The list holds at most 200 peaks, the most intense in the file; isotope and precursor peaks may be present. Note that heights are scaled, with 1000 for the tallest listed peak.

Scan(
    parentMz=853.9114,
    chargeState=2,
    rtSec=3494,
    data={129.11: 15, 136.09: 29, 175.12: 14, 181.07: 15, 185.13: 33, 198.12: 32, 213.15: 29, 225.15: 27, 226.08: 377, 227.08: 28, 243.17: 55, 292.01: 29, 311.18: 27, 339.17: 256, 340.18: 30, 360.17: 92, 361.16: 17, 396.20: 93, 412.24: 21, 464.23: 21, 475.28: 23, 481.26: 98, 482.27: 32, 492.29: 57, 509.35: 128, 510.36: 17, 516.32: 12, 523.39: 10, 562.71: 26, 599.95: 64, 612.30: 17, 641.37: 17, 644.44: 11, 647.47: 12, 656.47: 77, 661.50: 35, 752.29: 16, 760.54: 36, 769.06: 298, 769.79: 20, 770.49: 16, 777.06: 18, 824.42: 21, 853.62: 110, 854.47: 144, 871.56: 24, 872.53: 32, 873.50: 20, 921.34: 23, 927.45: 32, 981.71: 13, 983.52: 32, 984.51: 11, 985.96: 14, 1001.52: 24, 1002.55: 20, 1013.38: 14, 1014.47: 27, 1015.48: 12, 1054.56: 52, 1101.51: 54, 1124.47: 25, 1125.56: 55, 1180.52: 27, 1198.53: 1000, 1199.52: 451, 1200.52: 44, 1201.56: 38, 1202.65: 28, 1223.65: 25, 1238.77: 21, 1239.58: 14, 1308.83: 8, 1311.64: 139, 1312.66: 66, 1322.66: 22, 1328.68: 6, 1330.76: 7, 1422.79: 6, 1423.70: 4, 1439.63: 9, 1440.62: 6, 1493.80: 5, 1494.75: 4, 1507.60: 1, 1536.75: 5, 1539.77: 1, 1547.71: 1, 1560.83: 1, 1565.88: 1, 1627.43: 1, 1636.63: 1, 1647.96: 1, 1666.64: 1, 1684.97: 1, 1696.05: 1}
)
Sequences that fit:
1. GLPQLPSSCYSVDQGR | 99%
PTMs: none; Calculated monoisotopic mass: 1705.8094 Da; Bonds covered: 11 of 15; Source protein: DENN domain-containing protein 2B (Dennd2b, Q924W7); Residues: 296-311
Annotation: Y immonium 136.09, y1 175.12, y3 360.17, y3 13C 361.16, b4 396.20, y8++ 464.23, y4 475.28, a5 481.26, b5-NH3 492.29, b5 509.35, b5 13C 510.36, y11++ 599.95, y12++ 656.47, y6 661.50, y14++ 769.06, y7 824.42, y8 927.45, y9 1014.47, y9 13C 1015.48, y10 1101.51, y11-H2O 1180.52, y11 1198.53, y11 13C 1199.52, y12 1311.64, y12 13C 1312.66

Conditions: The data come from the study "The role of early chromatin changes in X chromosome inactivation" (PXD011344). Species sampled: Mus musculus. Recorded for this sample: strain: TX1072 female embryonic stem cell line or derived clone; material: embryonic stem cell nuclear extract; extract: anti-FLAG immunoprecipitation, on-bead digest. Peptides were produced with trypsin as the protease. Instrument = Orbitrap Fusion; fragmentation = HCD. Fragment tolerance: 0.5 m/z.